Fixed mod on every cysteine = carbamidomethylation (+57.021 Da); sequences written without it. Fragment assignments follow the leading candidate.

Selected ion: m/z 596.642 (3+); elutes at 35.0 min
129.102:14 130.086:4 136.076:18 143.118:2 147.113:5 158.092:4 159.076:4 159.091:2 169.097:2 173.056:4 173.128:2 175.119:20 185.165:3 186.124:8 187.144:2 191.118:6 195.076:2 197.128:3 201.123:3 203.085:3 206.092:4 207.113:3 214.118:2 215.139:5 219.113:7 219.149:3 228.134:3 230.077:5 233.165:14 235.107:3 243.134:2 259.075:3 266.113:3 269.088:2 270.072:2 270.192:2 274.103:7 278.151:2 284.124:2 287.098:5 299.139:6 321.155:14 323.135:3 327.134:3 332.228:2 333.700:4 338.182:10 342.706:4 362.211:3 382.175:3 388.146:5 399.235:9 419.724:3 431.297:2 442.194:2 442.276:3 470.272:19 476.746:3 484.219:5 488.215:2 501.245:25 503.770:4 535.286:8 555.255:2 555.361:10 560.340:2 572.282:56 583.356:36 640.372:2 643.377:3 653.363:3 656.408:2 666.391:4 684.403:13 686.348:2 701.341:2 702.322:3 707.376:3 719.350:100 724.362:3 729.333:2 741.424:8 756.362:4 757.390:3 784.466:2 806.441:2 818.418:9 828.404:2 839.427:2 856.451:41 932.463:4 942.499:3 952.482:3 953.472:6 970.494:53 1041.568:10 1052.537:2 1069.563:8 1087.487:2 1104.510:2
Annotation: 136.076 imm. Y, 158.092 y1-NH3+, 159.076 int. TG, 173.056 int. GD, 175.119 y1+, 186.124 int. NV-CO, 187.144 int. LT-CO, 191.118 b3-H2O++, 197.128 int. LT-H2O, 207.113 int. AY-CO, 214.118 int. NV, 215.139 int. LT, 219.113 int. FA, 230.077 int. DN, 235.107 int. AY, 243.134 int. IE, 270.192 b2+, 274.103 int. TGD, 287.098 int. GDN, 299.139 int. YY-CO, 321.155 y2-NH3+, 327.134 int. YY, 333.700 b6-H2O++, 338.182 y2+, 342.706 b6++, 362.211 b7-H2O++, 382.175 int. FAY, 388.146 int. TGDN, 399.235 b3+, 419.724 b8-H2O++, 442.276 a4+, 470.272 b4+, 476.746 b9-H2O++, 484.219 y3-NH3+, 501.245 y3+, 535.286 b10++, 555.255 y4-NH3+, 555.361 a5+, 572.282 y4+, 583.356 b5+, 656.408 a6+, 666.391 b6-H2O+, 684.403 b6+, 702.322 y5-NH3+, 719.350 y5+, 741.424 b7+, 818.418 y6+, 839.427 b8-NH3+, 856.451 b8+, 932.463 y7+, 942.499 a9+, 952.482 b9-H2O+, 953.472 b9-NH3+, 970.494 b9+, 1041.568 a10+, 1052.537 b10-NH3+, 1069.563 b10+, 1087.487 y9-NH3+, 1104.510 y9+
Likeliest peptide: RIEALTGDNVFAYYR [0.99]
Elemental formula: C81H122N22O24
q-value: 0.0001
Neutral mass: 1786.904 Da
Likely interfering peptide: FIQM(ox)FSDVVM(ox)EVGKK, 3+, precursor 597.30. Ions: 147.113 y1+, 332.228 y3+, 431.297 y4+, 560.340 y5+, 707.376 y6+, 806.441 y7+

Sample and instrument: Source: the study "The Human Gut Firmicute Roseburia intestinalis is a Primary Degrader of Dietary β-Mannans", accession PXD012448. Source species: Roseburia intestinalis L1-82. Sample details: strain: L1-82; genome: PRJNA30005; medium: YCFA with 0.5% glucose; time: mid-exponential phase. Digestion of the proteins employed trypsin. Instrument = Q Exactive; fragmentation = HCD.